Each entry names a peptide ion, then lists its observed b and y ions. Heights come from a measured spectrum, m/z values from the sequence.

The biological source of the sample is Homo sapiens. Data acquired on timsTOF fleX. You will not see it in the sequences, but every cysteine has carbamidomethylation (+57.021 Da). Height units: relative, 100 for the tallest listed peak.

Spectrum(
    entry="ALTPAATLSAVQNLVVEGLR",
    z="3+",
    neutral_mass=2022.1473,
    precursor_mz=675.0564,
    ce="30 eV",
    peaks=[(286.176, 54, "b3"), (474.267, 39, "y4"), (525.303, 46, "b6"), (573.336, 39, "y5"), (672.404, 100, "y6"), (785.488, 37, "y7"), (869.497, 67, "y17^2"), (899.531, 31, "y8"), (1027.589, 22, "y9")]
)

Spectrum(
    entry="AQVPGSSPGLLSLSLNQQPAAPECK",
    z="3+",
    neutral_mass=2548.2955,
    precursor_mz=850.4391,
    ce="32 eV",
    peaks=[(299.171, 79, "b3"), (533.239, 100, "y4"), (604.276, 48, "y5"), (728.367, 93, "y13^2"), (772.366, 65, "y7"), (900.424, 55, "y8"), (1005.520, 33, "y19^2"), (1007.552, 14, "b11"), (1028.483, 39, "y9"), (1049.036, 79, "y20^2"), (1126.073, 65, "y22^2"), (1142.526, 87, "y10")]
)

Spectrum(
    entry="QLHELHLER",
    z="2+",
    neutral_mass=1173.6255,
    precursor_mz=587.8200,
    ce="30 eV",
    peaks=[(417.246, 100, "y3"), (508.251, 47, "b4"), (554.305, 81, "y4"), (667.389, 11, "y5"), (796.431, 42, "y6"), (933.490, 64, "y7"), (1000.521, 53, "b8")]
)

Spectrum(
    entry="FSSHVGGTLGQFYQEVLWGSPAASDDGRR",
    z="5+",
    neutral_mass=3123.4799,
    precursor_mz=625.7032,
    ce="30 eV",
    peaks=[(424.204, 43, "y8^2"), (472.731, 53, "y9^2"), (503.268, 34, "y4"), (516.247, 73, "y10^2"), (536.265, 40, "b11^2"), (544.758, 84, "y11^2"), (558.267, 21, "b5"), (609.799, 41, "b12^2"), (615.289, 28, "b6"), (637.797, 68, "y12^2"), (672.310, 26, "b7"), (694.339, 100, "y13^2"), (705.327, 21, "y6"), (743.873, 56, "y14^2"), (755.360, 32, "b14^2"), (773.358, 23, "b8"), (808.395, 38, "y15^2"), (819.881, 65, "b15^2"), (847.402, 20, "y8"), (869.415, 29, "b16^2"), (872.424, 16, "y16^2"), (886.442, 14, "b9"), (943.463, 25, "b10"), (944.454, 21, "y9"), (953.956, 26, "y17^2"), (1027.490, 32, "y18^2"), (1071.522, 50, "b11"), (1218.590, 57, "b12"), (1381.654, 9, "b13")]
)